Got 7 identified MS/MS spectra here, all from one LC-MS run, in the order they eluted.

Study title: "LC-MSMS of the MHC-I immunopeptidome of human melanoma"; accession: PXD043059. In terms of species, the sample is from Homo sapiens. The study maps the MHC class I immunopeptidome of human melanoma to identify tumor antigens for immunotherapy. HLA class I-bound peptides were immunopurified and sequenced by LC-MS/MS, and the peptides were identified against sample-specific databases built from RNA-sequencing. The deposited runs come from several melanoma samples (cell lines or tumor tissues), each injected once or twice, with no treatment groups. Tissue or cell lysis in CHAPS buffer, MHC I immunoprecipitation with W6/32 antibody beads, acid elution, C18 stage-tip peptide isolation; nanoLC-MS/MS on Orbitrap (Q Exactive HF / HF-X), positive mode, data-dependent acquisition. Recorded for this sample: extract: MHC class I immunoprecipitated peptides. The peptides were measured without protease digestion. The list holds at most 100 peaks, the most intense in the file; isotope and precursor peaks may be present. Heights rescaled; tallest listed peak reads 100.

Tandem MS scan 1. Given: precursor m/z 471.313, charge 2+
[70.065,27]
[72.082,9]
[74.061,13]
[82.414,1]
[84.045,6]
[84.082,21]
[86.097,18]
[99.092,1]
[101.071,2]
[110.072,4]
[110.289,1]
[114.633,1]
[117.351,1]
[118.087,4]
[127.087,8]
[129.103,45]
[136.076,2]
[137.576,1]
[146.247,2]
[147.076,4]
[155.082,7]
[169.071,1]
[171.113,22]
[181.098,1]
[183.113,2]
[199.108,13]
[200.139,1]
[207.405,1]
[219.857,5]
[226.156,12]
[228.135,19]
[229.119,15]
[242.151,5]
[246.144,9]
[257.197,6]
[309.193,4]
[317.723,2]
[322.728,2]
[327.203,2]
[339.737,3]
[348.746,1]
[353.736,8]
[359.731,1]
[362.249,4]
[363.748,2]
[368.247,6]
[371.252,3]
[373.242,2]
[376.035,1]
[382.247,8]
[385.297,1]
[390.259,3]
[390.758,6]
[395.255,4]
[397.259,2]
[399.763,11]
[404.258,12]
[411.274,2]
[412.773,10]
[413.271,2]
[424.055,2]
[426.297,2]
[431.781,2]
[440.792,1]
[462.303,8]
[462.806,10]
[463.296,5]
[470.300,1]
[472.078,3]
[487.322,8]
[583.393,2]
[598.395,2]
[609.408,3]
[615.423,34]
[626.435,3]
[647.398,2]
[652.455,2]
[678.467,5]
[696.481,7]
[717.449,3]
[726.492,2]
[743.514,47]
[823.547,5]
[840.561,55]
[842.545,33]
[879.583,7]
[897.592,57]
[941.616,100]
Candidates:
  TPKKKIQV | secure
Monoisotopic mass: 940.6070 Da; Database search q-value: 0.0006
Assignments: 118.087 = y1, 246.144 = y2, 487.322 = y4, 615.423 = y5, 743.514 = y6, 840.561 = y7, 199.108 = b2, 327.203 = b3, 583.393 = b5, 696.481 = b6, 348.746 = b6²⁺, 412.773 = b7²⁺, 228.135 = y2-H2O, 229.119 = y2-NH3, 598.395 = y5-NH3, 726.492 = y6-NH3, 363.748 = y6-NH3²⁺, 823.547 = y7-NH3, 181.098 = b2-H2O, 309.193 = b3-H2O, 678.467 = b6-H2O, 339.737 = b6-H2O²⁺, 404.258 = b7-NH3²⁺, 74.061 = a1, 171.113 = a2, 462.303 = precursor-H2O²⁺, 462.806 = precursor-NH3²⁺, 941.616 = precursor, 226.156 = internal PK, 242.151 = internal IQ, 257.197 = internal KK, 70.065 = P immonium, 72.082 = V immonium, 84.045 = Q-NH3 immonium, 84.082 = K-NH3 immonium, 86.097 = L/I immonium, 101.071 = Q immonium, 413.271 = b7²⁺ 13C

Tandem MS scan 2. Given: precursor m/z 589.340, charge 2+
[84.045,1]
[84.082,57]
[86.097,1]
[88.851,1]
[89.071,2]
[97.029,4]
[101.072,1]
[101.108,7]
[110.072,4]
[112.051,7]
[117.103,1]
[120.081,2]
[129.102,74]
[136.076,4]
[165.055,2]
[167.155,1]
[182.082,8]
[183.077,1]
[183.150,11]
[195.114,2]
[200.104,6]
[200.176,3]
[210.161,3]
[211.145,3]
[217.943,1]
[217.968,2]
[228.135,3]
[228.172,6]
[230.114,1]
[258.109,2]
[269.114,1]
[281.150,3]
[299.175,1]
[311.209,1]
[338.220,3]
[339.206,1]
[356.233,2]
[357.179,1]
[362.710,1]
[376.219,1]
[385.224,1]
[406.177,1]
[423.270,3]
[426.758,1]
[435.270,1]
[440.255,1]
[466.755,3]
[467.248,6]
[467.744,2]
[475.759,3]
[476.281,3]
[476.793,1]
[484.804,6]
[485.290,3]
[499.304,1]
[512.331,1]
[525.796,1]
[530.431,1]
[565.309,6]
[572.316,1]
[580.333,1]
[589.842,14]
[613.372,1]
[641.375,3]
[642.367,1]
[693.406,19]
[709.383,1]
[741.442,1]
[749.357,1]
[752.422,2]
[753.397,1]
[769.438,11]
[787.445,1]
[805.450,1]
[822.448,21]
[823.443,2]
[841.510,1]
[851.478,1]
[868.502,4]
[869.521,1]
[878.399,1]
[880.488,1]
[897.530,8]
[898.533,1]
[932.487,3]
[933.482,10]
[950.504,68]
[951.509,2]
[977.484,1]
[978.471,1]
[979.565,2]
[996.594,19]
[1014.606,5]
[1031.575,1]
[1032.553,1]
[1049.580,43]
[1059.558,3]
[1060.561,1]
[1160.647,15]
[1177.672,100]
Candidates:
  KVQEKRGAVY | secure
Monoisotopic mass: 1176.6615 Da; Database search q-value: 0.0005
Assignments: 182.082 = y1, 281.150 = y2, 565.309 = y5, 693.406 = y6, 822.448 = y7, 950.504 = y8, 475.759 = y8²⁺, 1049.580 = y9, 228.172 = b2, 356.233 = b3, 613.372 = b5, 897.530 = b8, 996.594 = b9, 932.487 = y8-H2O, 933.482 = y8-NH3, 466.755 = y8-H2O²⁺, 467.248 = y8-NH3²⁺, 1031.575 = y9-H2O, 1032.553 = y9-NH3, 210.161 = b2-H2O, 211.145 = b2-NH3, 338.220 = b3-H2O, 339.206 = b3-NH3, 979.565 = b9-NH3, 101.108 = a1, 200.176 = a2, 580.333 = precursor-H2O²⁺, 1177.672 = precursor, 228.135 = internal VQ, 230.114 = internal QE-CO, 258.109 = internal QE, 357.179 = internal VQE, 84.045 = E-H2O immonium, 84.082 = K-NH3 immonium, 101.072 = Q immonium, 136.076 = Y immonium, 898.533 = b8 13C, 951.509 = y8 13C

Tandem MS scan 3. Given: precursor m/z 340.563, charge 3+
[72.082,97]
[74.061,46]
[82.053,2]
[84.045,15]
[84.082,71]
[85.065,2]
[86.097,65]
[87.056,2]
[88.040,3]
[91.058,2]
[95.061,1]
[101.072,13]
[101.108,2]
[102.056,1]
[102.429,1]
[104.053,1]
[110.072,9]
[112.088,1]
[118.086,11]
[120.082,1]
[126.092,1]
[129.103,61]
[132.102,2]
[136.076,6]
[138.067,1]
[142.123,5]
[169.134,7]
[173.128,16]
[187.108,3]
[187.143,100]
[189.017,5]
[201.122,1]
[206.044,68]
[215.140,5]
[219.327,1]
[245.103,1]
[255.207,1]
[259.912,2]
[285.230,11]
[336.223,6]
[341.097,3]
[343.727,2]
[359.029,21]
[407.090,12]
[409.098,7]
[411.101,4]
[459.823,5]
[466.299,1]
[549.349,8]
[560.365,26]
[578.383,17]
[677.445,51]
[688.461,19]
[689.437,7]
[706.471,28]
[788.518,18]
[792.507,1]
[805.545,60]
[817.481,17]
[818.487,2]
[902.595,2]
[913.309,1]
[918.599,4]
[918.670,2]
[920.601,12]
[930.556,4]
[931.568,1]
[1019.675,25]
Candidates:
  TIKKRFKV | secure
Monoisotopic mass: 1018.6651 Da; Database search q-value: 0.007
Assignments: 118.086 = y1, 549.349 = y4, 677.445 = y5, 805.545 = y6, 459.823 = y7²⁺, 215.140 = b2, 902.595 = b7, 788.518 = y6-NH3, 74.061 = a1, 187.143 = a2, 1019.675 = precursor, 560.365 = internal KKRF, 72.082 = V immonium, 84.082 = K-NH3 immonium, 86.097 = L/I immonium, 101.108 = K immonium, 112.088 = R-NH3 immonium, 120.082 = F immonium

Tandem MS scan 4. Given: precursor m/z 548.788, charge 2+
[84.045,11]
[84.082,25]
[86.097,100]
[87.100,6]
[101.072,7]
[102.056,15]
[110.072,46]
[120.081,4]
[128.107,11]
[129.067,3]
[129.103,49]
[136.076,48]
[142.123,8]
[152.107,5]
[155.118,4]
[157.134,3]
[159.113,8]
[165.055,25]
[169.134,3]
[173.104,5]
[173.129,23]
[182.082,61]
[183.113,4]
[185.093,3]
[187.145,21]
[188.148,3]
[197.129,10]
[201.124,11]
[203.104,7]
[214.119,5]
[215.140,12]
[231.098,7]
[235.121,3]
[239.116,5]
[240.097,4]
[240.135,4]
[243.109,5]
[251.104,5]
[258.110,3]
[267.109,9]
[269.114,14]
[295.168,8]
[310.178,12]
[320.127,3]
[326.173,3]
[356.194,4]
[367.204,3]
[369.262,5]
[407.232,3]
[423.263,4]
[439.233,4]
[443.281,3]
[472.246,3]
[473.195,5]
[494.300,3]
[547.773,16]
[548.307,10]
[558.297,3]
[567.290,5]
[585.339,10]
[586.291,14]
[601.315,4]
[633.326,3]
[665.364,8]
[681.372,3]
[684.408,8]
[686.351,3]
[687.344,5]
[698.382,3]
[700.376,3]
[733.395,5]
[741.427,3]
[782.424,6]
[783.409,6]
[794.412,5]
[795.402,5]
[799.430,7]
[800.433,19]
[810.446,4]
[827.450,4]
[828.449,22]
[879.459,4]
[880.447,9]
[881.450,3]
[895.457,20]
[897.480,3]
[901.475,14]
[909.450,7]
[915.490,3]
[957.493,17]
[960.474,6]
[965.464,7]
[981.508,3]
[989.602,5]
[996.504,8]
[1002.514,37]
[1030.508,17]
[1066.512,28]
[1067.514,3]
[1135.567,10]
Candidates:
  KGQSALVGSSY | secure
Monoisotopic mass: 1095.5560 Da; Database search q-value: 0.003
Assignments: 182.082 = y1, 269.114 = y2, 472.246 = b5, 585.339 = b6, 684.408 = b7, 741.427 = b8, 828.449 = b9, 915.490 = b10, 251.104 = y2-H2O, 810.446 = b9-H2O, 897.480 = b10-H2O, 84.045 = Q-NH3 immonium, 84.082 = K-NH3 immonium, 86.097 = L/I immonium, 101.072 = Q immonium, 136.076 = Y immonium, 87.100 = L/I immonium 13C

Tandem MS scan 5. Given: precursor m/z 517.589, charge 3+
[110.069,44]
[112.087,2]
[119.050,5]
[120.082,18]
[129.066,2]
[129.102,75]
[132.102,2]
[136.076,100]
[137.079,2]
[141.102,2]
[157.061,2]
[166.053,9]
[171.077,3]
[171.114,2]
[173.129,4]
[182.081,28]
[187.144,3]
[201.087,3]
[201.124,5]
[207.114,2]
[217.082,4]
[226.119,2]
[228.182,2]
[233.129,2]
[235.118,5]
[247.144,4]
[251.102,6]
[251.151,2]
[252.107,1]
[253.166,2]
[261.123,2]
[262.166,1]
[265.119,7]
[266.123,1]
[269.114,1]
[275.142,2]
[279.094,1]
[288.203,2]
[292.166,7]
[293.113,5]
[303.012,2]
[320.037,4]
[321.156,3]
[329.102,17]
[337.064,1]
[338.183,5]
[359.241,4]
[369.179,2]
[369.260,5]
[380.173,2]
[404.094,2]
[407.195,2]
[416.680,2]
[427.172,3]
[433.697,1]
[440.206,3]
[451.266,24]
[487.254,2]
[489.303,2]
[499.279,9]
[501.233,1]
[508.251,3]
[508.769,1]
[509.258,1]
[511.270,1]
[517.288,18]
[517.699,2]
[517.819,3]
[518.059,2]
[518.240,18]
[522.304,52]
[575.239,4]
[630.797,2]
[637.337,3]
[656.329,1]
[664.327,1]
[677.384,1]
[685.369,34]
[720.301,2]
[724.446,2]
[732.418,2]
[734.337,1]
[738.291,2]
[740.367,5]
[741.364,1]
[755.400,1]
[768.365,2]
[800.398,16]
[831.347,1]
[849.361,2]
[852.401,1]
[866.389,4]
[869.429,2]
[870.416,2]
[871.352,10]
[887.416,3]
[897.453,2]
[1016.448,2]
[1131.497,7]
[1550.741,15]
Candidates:
  KYKDESDYALRY | secure
Monoisotopic mass: 1549.7413 Da; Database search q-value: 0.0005
Assignments: 182.081 = y1, 338.183 = y2, 451.266 = y3, 522.304 = y4, 685.369 = y5, 800.398 = y6, 887.416 = y7, 1131.497 = y9, 292.166 = b2, 664.327 = b5, 866.389 = b7, 433.697 = b7²⁺, 321.156 = y2-NH3, 869.429 = y7-H2O, 275.142 = b2-NH3, 734.337 = b6-NH3, 849.361 = b7-NH3, 1550.741 = precursor, 217.082 = internal ES, 407.195 = internal YKD, 112.087 = R-NH3 immonium, 136.076 = Y immonium, 137.079 = Y immonium 13C

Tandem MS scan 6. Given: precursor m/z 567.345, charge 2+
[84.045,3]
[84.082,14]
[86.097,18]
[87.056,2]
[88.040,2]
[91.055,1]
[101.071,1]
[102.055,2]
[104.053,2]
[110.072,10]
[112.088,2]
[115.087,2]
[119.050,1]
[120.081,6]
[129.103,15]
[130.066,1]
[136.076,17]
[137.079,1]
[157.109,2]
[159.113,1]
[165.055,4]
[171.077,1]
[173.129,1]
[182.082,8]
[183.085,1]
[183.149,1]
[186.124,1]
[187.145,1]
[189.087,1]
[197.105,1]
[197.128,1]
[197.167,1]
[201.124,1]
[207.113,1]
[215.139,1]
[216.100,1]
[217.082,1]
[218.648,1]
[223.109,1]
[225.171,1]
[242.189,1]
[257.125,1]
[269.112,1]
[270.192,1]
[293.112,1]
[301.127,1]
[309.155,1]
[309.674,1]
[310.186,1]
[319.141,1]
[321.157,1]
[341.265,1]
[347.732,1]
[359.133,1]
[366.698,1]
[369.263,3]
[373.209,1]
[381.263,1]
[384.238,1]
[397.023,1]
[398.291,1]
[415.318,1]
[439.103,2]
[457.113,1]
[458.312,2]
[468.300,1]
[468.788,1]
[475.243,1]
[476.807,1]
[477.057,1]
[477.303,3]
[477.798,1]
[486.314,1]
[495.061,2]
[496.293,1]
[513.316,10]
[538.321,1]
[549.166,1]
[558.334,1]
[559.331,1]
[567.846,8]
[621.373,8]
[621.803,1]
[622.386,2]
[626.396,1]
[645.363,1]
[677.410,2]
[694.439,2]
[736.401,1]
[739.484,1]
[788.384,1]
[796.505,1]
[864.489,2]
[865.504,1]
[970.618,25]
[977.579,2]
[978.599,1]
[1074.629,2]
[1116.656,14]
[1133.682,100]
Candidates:
  RLKDLLGRY | secure
Monoisotopic mass: 1132.6717 Da; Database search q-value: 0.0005
Assignments: 182.082 = y1, 621.373 = y5, 736.401 = y6, 864.489 = y7, 977.579 = y8, 270.192 = b2, 398.291 = b3, 513.316 = b4, 626.396 = b5, 739.484 = b6, 796.505 = b7, 476.807 = b8²⁺, 321.157 = y2-NH3, 381.263 = b3-NH3, 496.293 = b4-NH3, 558.334 = precursor-H2O²⁺, 1133.682 = precursor, 84.082 = K-NH3 immonium, 86.097 = L/I immonium, 88.040 = D immonium, 112.088 = R-NH3 immonium, 136.076 = Y immonium, 137.079 = Y immonium 13C, 183.085 = y1 13C

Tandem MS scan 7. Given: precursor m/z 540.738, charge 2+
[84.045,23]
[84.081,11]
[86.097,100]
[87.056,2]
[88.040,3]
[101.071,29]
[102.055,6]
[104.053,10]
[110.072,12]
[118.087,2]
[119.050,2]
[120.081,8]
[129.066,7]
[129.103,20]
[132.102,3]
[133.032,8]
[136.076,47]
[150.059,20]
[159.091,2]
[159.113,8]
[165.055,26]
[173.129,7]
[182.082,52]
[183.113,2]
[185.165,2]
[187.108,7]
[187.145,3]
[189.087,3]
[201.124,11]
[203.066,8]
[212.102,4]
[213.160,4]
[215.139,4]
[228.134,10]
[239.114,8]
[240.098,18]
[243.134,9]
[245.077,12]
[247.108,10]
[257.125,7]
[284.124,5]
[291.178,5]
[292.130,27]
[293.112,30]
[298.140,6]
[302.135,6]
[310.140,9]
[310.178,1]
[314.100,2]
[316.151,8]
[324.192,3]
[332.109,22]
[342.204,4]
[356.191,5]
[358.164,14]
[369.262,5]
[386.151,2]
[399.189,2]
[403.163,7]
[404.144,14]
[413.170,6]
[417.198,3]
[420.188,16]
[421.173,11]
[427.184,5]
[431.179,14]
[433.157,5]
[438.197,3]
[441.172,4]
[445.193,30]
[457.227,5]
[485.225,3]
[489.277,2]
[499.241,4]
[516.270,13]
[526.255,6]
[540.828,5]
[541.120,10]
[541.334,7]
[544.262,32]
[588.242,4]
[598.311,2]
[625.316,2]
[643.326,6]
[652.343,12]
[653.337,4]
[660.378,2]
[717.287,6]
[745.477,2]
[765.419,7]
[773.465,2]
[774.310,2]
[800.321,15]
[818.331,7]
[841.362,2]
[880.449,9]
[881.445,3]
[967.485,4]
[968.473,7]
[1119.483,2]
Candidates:
  TSDHFETIM | secure
Monoisotopic mass: 1079.4594 Da; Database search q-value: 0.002
Assignments: 150.059 = y1, 189.087 = b2, 441.172 = b4, 588.242 = b5, 717.287 = b6, 818.331 = b7, 800.321 = b7-H2O, 84.045 = E-H2O immonium, 86.097 = L/I immonium, 88.040 = D immonium, 102.055 = E immonium, 104.053 = M immonium, 110.072 = H immonium, 120.081 = F immonium